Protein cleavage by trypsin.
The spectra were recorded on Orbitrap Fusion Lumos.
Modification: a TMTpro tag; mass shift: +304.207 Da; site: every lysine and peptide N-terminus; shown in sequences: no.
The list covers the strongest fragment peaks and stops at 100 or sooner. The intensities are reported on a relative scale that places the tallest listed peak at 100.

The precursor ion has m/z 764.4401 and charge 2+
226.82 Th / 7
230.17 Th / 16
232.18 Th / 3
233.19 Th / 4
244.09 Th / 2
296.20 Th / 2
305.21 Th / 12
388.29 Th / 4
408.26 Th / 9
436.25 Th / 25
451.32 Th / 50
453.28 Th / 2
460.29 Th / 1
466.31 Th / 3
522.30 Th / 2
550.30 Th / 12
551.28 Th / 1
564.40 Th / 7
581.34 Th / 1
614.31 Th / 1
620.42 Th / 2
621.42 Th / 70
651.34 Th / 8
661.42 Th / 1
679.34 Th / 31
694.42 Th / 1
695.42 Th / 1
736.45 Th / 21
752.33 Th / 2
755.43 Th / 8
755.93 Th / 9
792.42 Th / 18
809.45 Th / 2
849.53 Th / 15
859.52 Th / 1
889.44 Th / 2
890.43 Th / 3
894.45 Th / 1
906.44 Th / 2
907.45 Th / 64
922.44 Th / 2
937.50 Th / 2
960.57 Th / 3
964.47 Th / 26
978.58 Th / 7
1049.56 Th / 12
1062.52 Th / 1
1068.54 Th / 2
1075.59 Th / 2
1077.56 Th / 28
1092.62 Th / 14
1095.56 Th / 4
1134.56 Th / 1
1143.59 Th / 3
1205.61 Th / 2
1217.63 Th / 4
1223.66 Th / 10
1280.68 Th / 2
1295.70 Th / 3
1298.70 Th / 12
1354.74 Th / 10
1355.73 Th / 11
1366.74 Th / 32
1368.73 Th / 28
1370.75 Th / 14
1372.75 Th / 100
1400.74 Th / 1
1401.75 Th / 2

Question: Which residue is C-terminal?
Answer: Lysine [K].

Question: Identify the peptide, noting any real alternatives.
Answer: {"MNELDGIK": 0.99}

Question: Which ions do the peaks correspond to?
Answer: 451.32 y1; 564.40 y2; 621.42 y3; 736.45 y4; 849.53 y5; 978.58 y6; 1092.62 y7; 436.25 b1; 550.30 b2; 679.34 b3; 792.42 b4; 907.45 b5; 964.47 b6; 1077.56 b7; 960.57 y6-H2O; 1075.59 y7-NH3; 889.44 b5-H2O; 890.43 b5-NH3; 408.26 a1; 522.30 a2; 651.34 a3; 1049.56 a7; 755.43 precursor-H2O^2; 755.93 precursor-NH3^2; 244.09 internal NE; 305.21 intact tag